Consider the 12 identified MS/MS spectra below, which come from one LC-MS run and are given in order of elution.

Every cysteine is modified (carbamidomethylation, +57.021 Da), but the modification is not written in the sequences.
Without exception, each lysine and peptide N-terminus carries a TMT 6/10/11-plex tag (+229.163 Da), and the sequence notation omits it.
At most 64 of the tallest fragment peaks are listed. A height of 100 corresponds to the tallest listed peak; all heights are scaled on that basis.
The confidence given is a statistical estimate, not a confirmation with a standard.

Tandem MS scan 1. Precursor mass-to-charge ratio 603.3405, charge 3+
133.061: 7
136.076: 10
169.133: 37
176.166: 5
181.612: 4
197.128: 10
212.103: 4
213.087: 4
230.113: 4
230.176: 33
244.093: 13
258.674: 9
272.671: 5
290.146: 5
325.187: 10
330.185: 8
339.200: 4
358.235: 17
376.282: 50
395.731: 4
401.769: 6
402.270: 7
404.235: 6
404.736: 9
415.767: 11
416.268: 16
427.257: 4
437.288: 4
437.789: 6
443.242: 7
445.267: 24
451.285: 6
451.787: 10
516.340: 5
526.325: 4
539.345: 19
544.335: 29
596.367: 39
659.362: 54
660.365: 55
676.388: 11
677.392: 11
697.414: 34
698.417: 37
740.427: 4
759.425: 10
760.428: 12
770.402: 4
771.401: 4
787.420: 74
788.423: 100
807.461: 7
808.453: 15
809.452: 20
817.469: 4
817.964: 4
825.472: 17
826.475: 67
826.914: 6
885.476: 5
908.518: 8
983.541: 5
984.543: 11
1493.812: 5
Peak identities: 136.076 [immonium Y] | 358.235 [b1] | 376.282 [y1] | 404.235 [y5-H2O 2+] | 427.257 [b2-H2O] | 445.267 [b2] | 516.340 [a3] | 526.325 [b3-H2O] | 539.345 [y2] | 544.335 [b3] | 596.367 [y3] | 659.362 [b4] | 697.414 [y4] | 759.425 [a5] | 770.402 [b5-NH3] | 787.420 [b5] | 807.461 [y5-H2O] | 808.453 [y5-NH3] | 825.472 [y5] | 983.541 [b7]
Candidate: QSVDQPVQTGYK (confidence 0.99)
Share of listed intensity explained: 41%; Bond coverage: 10 of 11; Order not fixed by the main ion series: P6-V7

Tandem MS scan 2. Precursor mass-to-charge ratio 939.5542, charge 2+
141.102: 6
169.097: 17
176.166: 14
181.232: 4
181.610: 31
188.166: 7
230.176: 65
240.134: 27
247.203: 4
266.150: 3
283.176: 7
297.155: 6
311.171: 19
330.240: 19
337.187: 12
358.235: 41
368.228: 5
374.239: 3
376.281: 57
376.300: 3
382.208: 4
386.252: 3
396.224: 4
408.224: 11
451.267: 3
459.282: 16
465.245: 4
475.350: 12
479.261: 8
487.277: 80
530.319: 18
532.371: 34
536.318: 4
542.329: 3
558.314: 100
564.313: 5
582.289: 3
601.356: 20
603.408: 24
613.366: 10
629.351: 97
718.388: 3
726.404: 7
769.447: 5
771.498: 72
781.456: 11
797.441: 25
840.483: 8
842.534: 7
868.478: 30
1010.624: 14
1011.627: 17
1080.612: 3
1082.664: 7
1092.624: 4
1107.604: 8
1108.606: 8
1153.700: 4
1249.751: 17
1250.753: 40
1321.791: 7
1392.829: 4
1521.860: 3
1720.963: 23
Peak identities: 141.102 [AP-CO internal] | 169.097 [AP internal] | 240.134 [AAP internal] | 266.150 [PAP internal] | 311.171 [AAPA internal] | 330.240 [a1] | 358.235 [b1] | 376.281 [y1] | 459.282 [a2] | 475.350 [y2] | 487.277 [b2] | 530.319 [a3] | 532.371 [y3] | 558.314 [b3] | 601.356 [a4] | 603.408 [y4] | 629.351 [b4] | 726.404 [b5] | 769.447 [a6] | 771.498 [y6] | 797.441 [b6] | 840.483 [a7] | 842.534 [y7] | 868.478 [b7] | 1010.624 [y9] | 1011.627 [y9 iso1] | 1107.604 [b10] | 1108.606 [b10 iso1] | 1249.751 [y12]
Candidate: QEAAPAAAPAPAAGVK (confidence 0.99)
Share of listed intensity explained: 71%; Bond coverage: 13 of 15; Order not fixed by the main ion series: A8-P9, P11-A12

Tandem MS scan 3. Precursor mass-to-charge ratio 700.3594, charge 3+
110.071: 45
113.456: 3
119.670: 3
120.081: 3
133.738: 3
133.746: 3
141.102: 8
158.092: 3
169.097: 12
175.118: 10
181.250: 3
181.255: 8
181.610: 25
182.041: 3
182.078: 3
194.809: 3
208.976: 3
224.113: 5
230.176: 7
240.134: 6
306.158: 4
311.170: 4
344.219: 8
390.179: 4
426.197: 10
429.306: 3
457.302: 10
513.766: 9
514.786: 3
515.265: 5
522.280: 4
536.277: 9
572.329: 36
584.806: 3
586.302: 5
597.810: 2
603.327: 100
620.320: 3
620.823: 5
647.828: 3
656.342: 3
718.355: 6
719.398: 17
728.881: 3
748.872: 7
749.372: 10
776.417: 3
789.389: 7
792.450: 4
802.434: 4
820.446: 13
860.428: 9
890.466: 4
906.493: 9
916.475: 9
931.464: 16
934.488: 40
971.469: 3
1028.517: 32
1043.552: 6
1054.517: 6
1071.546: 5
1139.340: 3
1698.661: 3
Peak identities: 110.071 [immonium H] | 120.081 [immonium F] | 141.102 [PA-CO internal] | 158.092 [y1-NH3] | 169.097 [PA internal] | 175.118 [y1] | 240.134 [PAA internal] | 306.158 [y2] | 311.170 [PAAA internal] | 344.219 [b1] | 390.179 [y3-NH3] | 426.197 [PAAAD internal] | 429.306 [a2] | 457.302 [b2] | 536.277 [b7 2+] | 572.329 [b3] | 584.806 [b8 2+] | 586.302 [y5-NH3] | 603.327 [y5] | 620.320 [b9 2+] | 718.355 [y6] | 719.398 [b4] | 748.872 [b12 2+] | 749.372 [b12 2+ iso1] | 789.389 [y7] | 792.450 [a5] | 802.434 [b5-H2O] | 820.446 [b5] | 860.428 [y8] | 906.493 [a6] | 916.475 [b6-H2O] | 931.464 [y9] | 934.488 [b6] | 1028.517 [y10] | 1043.552 [a7] | 1054.517 [b7-NH3] | 1071.546 [b7]
Candidate: NIDFTNHPAAADPVTMR (confidence 0.99)
Share of listed intensity explained: 80%; Bond coverage: 14 of 16; Order not fixed by the main ion series: P13-T15

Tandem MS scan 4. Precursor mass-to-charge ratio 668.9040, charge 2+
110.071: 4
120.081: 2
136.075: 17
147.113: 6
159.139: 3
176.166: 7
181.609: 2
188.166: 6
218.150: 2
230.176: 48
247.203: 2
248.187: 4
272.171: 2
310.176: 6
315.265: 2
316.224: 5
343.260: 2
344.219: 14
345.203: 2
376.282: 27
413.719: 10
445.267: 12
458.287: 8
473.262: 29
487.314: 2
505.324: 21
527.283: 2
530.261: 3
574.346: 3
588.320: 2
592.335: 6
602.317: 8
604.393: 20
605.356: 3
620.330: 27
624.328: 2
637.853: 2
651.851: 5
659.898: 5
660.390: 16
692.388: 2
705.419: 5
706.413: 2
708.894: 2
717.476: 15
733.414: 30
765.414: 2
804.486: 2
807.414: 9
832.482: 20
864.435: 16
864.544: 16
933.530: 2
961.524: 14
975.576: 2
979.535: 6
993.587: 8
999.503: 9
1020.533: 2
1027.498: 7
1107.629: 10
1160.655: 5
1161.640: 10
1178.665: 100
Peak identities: 120.081 [immonium F] | 316.224 [a1] | 344.219 [b1] | 376.282 [y1] | 445.267 [a2] | 473.262 [b2] | 487.314 [y2-H2O] | 505.324 [y2] | 592.335 [a3] | 602.317 [b3-H2O] | 604.393 [y3] | 620.330 [b3] | 659.898 [precursor-H2O 2+] | 660.390 [precursor-NH3 2+] | 705.419 [a4] | 717.476 [y4] | 733.414 [b4] | 804.486 [a5] | 832.482 [b5] | 864.544 [y5] | 933.530 [a6] | 961.524 [b6] | 975.576 [y6-H2O] | 993.587 [y6]
Candidate: NEFLVEK (confidence 0.99)
Share of listed intensity explained: 48%; Bond coverage: 6 of 6; Order not fixed by the main ion series: none

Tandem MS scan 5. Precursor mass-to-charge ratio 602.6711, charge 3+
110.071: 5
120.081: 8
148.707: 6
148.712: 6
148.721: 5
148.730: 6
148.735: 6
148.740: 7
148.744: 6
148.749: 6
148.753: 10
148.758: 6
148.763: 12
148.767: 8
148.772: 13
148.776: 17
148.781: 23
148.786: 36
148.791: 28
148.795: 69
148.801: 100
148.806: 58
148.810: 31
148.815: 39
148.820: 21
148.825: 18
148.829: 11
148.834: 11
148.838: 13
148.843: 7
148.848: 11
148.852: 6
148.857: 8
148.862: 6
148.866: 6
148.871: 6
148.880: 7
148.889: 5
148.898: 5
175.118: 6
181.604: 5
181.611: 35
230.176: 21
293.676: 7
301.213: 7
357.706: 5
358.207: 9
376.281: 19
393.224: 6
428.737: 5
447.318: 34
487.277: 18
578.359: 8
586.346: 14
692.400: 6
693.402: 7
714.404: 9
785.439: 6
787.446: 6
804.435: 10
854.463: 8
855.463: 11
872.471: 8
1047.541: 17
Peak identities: 376.281 [y1] | 447.318 [y2] | 487.277 [b2] | 578.359 [y3] | 586.346 [b3] | 692.400 [y4] | 714.404 [b4] | 785.439 [b5] | 804.435 [y5-NH3] | 854.463 [b6-H2O] | 855.463 [b6-NH3] | 872.471 [b6]
Candidate: EQVQASLENMAK (confidence 0.90)
Share of listed intensity explained: 16%; Bond coverage: 9 of 11; Order not fixed by the main ion series: E1-Q2, L7-E8

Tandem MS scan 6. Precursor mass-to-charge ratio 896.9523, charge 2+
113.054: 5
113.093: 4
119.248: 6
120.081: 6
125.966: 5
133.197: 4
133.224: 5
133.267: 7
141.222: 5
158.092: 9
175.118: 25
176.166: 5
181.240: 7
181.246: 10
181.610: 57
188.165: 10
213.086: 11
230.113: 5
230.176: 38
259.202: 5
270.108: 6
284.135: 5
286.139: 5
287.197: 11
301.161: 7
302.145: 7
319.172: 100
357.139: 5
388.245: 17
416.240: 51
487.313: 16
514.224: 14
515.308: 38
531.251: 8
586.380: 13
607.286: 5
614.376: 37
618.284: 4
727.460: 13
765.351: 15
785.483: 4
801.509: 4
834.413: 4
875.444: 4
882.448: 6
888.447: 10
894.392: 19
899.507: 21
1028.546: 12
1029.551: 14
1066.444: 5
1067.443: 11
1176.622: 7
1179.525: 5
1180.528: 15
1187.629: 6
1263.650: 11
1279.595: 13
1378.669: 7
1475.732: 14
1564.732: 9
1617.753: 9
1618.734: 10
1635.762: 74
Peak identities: 120.081 [immonium F] | 158.092 [y1-NH3] | 175.118 [y1] | 213.086 [PD internal] | 270.108 [PDG internal] | 286.139 [LGD internal] | 287.197 [b1] | 301.161 [y3-H2O] | 302.145 [y3-NH3] | 319.172 [y3] | 357.139 [SPDG internal] | 388.245 [a2] | 416.240 [b2] | 487.313 [a3] | 514.224 [y5-NH3] | 515.308 [b3] | 531.251 [y5] | 586.380 [a4] | 614.376 [b4] | 618.284 [y6] | 727.460 [b5] | 765.351 [y7] | 888.447 [precursor-NH3 2+] | 894.392 [y8] | 899.507 [b7] | 1028.546 [b8] | 1029.551 [b8 iso1] | 1066.444 [y10] | 1179.525 [y11]
Candidate: GEVVLGDEFSPDGSR (confidence 0.99)
Share of listed intensity explained: 56%; Bond coverage: 11 of 14; Order not fixed by the main ion series: G6-D7, P11-D12, G13-S14

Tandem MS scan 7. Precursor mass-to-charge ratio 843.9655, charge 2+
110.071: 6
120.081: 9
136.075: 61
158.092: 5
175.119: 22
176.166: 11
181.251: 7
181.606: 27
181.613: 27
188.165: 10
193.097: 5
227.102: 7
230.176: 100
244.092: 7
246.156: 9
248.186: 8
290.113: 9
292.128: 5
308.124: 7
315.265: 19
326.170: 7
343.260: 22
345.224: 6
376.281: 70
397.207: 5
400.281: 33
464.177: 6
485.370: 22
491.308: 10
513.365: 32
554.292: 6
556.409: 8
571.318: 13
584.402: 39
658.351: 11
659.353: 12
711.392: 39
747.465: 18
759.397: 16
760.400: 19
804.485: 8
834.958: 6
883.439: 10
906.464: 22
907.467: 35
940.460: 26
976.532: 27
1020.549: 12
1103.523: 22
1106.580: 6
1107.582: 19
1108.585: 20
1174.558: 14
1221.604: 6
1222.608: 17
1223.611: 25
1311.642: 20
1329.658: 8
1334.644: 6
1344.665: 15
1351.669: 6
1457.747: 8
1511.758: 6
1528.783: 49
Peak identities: 136.075 [immonium Y] | 292.128 [AYG internal] | 315.265 [a1] | 343.260 [b1] | 376.281 [y1] | 400.281 [b2] | 485.370 [a3] | 491.308 [y2] | 513.365 [b3] | 556.409 [a4] | 584.402 [b4] | 711.392 [y4] | 747.465 [b5] | 804.485 [b6] | 834.958 [precursor-H2O 2+] | 883.439 [y6] | 940.460 [y7] | 976.532 [b8] | 1103.523 [y8] | 1174.558 [y9] | 1311.642 [b11] | 1344.665 [y11]
Candidate: LGLAYGGDGYDK (confidence 0.99)
Share of listed intensity explained: 46%; Bond coverage: 9 of 11; Order not fixed by the main ion series: G7-D8, G9-Y10

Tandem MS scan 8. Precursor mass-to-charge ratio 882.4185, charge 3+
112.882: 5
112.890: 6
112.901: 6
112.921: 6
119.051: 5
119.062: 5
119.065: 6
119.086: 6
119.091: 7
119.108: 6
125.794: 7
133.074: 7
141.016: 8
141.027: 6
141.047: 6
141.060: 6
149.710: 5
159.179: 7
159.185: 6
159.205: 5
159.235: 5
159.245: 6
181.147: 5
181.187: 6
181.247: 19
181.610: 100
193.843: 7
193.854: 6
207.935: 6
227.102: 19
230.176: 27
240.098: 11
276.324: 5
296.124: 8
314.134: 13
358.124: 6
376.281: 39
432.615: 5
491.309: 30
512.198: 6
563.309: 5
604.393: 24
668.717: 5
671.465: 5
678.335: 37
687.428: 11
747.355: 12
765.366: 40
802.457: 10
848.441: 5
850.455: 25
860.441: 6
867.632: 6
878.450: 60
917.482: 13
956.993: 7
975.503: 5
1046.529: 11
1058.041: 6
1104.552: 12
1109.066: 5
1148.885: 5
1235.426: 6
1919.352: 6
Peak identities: 376.281 [y1] | 491.309 [y2] | 563.309 [b3] | 604.393 [y3] | 678.335 [b4] | 687.428 [y4-CH4SO] | 747.355 [b5-H2O] | 765.366 [b5] | 802.457 [y5-CH4SO] | 848.441 [y5-H2O] | 850.455 [a6] | 860.441 [b6-H2O] | 878.450 [b6] | 917.482 [y6-CH4SO] | 975.503 [b7] | 1046.529 [y7-CH4SO] | 1104.552 [b8]
Candidate: EGFDSLPESSEQEDDM(+15.99)LDK (confidence 0.99)
Share of listed intensity explained: 44%; Bond coverage: 9 of 18; Order not fixed by the main ion series: E1-F3, S9-M16

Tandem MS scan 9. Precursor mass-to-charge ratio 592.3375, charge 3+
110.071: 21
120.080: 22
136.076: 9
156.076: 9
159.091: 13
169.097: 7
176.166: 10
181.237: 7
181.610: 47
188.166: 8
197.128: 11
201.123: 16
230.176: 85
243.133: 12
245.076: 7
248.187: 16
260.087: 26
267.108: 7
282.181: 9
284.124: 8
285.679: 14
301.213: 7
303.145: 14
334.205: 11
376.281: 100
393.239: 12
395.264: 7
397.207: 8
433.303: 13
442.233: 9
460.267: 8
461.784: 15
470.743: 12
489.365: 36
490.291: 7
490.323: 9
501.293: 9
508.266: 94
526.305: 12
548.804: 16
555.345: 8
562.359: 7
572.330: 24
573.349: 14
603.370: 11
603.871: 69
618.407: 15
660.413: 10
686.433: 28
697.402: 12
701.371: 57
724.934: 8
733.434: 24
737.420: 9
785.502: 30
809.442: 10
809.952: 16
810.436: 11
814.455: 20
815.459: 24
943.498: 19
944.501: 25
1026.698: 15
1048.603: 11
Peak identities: 301.213 [b1] | 376.281 [y1] | 489.365 [y2] | 501.293 [b3] | 572.330 [b4] | 618.407 [y3] | 701.371 [b5] | 733.434 [y4] | 814.455 [b6] | 943.498 [b7]
Candidate: AEAAELEVDELK (confidence 0.99)
Share of listed intensity explained: 25%; Bond coverage: 10 of 11; Order not fixed by the main ion series: E2-A3

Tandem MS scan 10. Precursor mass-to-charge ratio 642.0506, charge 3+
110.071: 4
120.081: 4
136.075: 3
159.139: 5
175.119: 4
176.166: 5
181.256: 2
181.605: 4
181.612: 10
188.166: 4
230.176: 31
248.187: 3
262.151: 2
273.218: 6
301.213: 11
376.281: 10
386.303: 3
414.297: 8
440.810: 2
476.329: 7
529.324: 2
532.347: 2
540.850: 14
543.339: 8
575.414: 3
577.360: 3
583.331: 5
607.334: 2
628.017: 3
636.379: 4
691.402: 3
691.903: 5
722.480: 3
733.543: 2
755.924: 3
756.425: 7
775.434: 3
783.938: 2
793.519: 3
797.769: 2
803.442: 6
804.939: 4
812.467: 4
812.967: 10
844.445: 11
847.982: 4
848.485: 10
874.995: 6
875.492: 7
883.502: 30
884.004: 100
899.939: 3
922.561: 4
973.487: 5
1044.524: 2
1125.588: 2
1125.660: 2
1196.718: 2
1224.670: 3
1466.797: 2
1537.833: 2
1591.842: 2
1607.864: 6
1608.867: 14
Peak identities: 120.081 [immonium F] | 273.218 [a1] | 301.213 [b1] | 376.281 [y1] | 386.303 [a2] | 414.297 [b2] | 440.810 [y3 2+] | 476.329 [y4 2+] | 532.347 [y5-NH3 2+] | 540.850 [y5 2+] | 543.339 [b3] | 636.379 [precursor-NH3 3+] | 691.402 [y7 2+] | 691.903 [y7 2+ iso1] | 733.543 [y2] | 755.924 [y8 2+] | 812.467 [y9 2+] | 844.445 [b5] | 973.487 [b6] | 1044.524 [b7]
Candidate: AIEWDEAFKK (confidence 0.99)
Share of listed intensity explained: 26%; Bond coverage: 8 of 9; Order not fixed by the main ion series: W4-D5

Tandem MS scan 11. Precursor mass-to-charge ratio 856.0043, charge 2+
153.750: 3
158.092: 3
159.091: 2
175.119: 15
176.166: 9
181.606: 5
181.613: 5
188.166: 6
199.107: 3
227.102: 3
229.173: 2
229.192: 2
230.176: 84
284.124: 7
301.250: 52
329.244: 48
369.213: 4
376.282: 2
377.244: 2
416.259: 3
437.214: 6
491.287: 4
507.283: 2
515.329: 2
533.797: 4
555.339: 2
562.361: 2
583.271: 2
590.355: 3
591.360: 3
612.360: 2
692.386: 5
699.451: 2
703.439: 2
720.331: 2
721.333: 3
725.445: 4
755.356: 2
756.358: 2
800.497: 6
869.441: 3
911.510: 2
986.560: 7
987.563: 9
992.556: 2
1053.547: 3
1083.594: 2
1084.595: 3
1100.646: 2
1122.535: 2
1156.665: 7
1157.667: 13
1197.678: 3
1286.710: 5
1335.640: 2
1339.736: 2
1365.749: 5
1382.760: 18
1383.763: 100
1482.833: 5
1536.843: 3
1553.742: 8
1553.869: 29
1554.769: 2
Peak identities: 158.092 [y1-NH3] | 175.119 [y1] | 284.124 [PEG internal] | 301.250 [a1] | 329.244 [b1] | 416.259 [y3] | 515.329 [y4] | 555.339 [b3] | 583.271 [PEGIGE internal] | 612.360 [b4] | 699.451 [y6] | 725.445 [b5] | 800.497 [y7] | 911.510 [b7] | 986.560 [y9] | 1083.594 [b9] | 1156.665 [y11] | 1365.749 [y13-NH3] | 1382.760 [y13]
Candidate: VPEGIGETAIVQIR (confidence 0.99)
Share of listed intensity explained: 34%; Bond coverage: 10 of 13; Order not fixed by the main ion series: P2-E3, G6-E7, Q12-I13

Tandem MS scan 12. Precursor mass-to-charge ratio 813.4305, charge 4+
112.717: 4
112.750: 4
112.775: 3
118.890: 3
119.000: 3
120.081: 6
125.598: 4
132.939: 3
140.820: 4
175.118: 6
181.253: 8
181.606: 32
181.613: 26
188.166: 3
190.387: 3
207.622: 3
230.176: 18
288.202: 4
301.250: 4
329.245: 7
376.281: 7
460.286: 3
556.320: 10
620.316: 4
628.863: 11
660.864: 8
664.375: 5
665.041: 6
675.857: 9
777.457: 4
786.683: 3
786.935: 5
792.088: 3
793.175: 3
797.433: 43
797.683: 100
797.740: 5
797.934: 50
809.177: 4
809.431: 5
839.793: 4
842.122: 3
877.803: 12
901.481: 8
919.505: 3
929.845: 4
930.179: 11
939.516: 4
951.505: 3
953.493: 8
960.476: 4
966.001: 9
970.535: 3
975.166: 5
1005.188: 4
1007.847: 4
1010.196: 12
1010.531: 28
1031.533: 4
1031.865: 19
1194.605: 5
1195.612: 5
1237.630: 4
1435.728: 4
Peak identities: 120.081 [immonium F] | 175.118 [y1] | 329.245 [b1] | 460.286 [b2] | 556.320 [y5-CH4SO] | 620.316 [y5] | 628.863 [y9-CH4SO 2+] | 660.864 [y9 2+] | 664.375 [b4] | 675.857 [b11 2+] | 777.457 [b5] | 797.433 [precursor-CH4SO 4+] | 797.683 [precursor-CH4SO 4+ iso1] | 797.934 [precursor-CH4SO 4+ iso2] | 809.177 [precursor-NH3 4+] | 809.431 [y12-H2O 2+] | 877.803 [b21 3+] | 901.481 [b22 3+] | 966.001 [b17 2+] | 1194.605 [b10] | 1195.612 [b10 iso1] | 1237.630 [y21 2+] | 1435.728 [y10]
Candidate: VMGFIGGTSDRPAPISDKEVDAIM(+15.99)NR (confidence 0.90)
Share of listed intensity explained: 53%; Bond coverage: 11 of 25; Order not fixed by the main ion series: G3-F4, G6-D10, P12-S16, K18-D21, I23-N25

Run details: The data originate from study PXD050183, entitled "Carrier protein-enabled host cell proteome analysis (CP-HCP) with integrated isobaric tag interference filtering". Species of origin: Escherichia coli. Sample details: strain: DH5-alpha; material: cell lysate digest; medium: LB broth. Digest: trypsin. MS instrument: Orbitrap Fusion | fragmentation: HCD.